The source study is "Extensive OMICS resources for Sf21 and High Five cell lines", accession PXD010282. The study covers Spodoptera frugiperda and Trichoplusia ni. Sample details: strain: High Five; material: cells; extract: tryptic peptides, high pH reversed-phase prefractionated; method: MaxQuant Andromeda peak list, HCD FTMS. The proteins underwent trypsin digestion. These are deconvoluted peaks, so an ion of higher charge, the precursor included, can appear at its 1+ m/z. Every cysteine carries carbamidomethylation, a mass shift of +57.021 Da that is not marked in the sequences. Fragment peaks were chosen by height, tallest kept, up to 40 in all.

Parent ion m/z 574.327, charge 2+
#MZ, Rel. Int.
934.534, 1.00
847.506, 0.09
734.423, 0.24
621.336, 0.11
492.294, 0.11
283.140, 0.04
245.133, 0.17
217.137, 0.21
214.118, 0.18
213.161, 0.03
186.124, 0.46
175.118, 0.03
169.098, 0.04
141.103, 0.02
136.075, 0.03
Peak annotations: {"175.118": "y(1) +R", "492.294": "y(4) +FGL", "621.336": "y(5) +E", "734.423": "y(6) +L", "847.506": "y(7) +L", "934.534": "y(8) +S", "214.118": "b(2) +NV", "283.140": "b(3)-H2O", "186.124": "a(2)"}
Possible peptides:
* NVSLLEFGLR (confident, 99%)
PTMs: none
Theoretical neutral mass: 1146.6397 Da
Share of listed intensity explained: 82%
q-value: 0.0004
Residues the ladder does not order: N1-V2, F7-L9